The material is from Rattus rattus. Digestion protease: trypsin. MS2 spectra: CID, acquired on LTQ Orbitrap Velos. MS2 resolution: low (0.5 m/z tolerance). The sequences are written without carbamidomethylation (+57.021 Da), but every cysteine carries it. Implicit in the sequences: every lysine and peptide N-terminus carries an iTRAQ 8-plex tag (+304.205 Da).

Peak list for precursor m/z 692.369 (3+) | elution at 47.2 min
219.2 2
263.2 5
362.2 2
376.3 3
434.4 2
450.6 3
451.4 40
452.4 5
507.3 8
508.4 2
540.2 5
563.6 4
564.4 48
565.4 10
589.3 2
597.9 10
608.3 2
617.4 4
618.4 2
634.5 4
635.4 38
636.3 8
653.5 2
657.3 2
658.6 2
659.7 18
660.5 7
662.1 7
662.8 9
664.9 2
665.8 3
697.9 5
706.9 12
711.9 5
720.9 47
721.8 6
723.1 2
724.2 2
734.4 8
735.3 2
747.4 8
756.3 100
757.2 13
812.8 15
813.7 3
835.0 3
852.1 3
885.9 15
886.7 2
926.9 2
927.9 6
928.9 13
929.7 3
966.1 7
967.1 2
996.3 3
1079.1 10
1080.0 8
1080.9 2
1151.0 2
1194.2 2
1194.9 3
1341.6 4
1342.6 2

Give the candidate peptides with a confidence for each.
W(+15.99)TDENIDM(+15.99)VALK 0.90

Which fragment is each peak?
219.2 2 unknown
263.2 5 unknown
362.2 2 unknown
376.3 3 unknown
434.4 2 unknown
450.6 3 unknown
451.4 40 y1
452.4 5 y1 iso1
507.3 8 b1
508.4 2 b1 iso1
540.2 5 b6++
563.6 4 unknown
564.4 48 y2
565.4 10 y2 iso1
589.3 2 unknown
597.9 10 b7++
608.3 2 b2
617.4 4 y3-H2O
618.4 2 y3-H2O iso1
634.5 4 unknown
635.4 38 y3
636.3 8 y3 iso1
653.5 2 unknown
657.3 2 unknown
658.6 2 unknown
659.7 18 unknown
660.5 7 unknown
662.1 7 unknown
662.8 9 unknown
664.9 2 unknown
665.8 3 unknown
697.9 5 unknown
706.9 12 unknown
711.9 5 b9-H2O++
720.9 47 b9++
721.8 6 unknown
723.1 2 unknown
724.2 2 unknown
734.4 8 unknown
735.3 2 unknown
747.4 8 b10-H2O++
756.3 100 b10++
757.2 13 unknown
812.8 15 b11++
813.7 3 unknown
835.0 3 unknown
852.1 3 b4
885.9 15 unknown
886.7 2 unknown
926.9 2 unknown
927.9 6 unknown
928.9 13 unknown
929.7 3 unknown
966.1 7 unknown
967.1 2 unknown
996.3 3 unknown
1079.1 10 unknown
1080.0 8 unknown
1080.9 2 unknown
1151.0 2 unknown
1194.2 2 unknown
1194.9 3 unknown
1341.6 4 b8
1342.6 2 b8 iso1

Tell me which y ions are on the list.
y1, y2 and y3.

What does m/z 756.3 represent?
The ion b10++ gives the peak at m/z 756.3; it corresponds to the first 10 residues (WTDENIDMVA), charge 2+.

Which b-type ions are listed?
b1, b2, b4, b6, b7, b8, b9, b10 and b11.